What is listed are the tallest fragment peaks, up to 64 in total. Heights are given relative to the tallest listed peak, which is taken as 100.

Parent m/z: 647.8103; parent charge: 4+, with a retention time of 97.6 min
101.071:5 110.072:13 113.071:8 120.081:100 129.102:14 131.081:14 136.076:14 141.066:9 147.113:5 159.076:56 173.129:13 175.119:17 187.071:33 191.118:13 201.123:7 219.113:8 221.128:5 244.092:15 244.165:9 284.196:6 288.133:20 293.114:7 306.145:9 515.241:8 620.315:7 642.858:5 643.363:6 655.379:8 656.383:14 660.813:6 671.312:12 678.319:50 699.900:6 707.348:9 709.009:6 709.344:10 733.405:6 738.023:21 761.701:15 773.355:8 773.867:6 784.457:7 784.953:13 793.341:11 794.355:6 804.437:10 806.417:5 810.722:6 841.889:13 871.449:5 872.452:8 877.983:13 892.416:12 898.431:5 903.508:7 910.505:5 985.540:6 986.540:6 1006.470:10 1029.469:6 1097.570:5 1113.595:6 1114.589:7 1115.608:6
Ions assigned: 175.119 (y1), 678.319 (y5), 793.341 (y6), 892.416 (y7), 1029.469 (y8), 515.241 (y8++), 773.355 (y12++), 841.889 (y13++), 1006.470 (y16++), 671.312 (y16+++), 709.009 (y17+++), 738.023 (y18+++), 761.701 (y19+++), 810.722 (y20+++), 159.076 (b2), 306.145 (b3), 141.066 (b2-H2O), 288.133 (b3-H2O), 131.081 (a2), 173.129 (int. SL-CO), 191.118 (int. FA-CO), 201.123 (int. SL), 219.113 (int. FA), 244.092 (int. EN), 110.072 (H immonium), 120.081 (F immonium), 709.344 (y17+++ isotope)
Call: GTFASLSELHC[Carbamidomethyl]DKLHVDP[Oxidation]ENFR (70%)
Observed mass: 2587.212 Da

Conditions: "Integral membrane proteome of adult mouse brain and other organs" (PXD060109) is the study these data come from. Taxonomy: Mus musculus. Recorded for this sample: genotype: wild type; material: lung; extract: integral membrane fraction (carbonate-extracted); time: adult. For digestion, trypsin was used.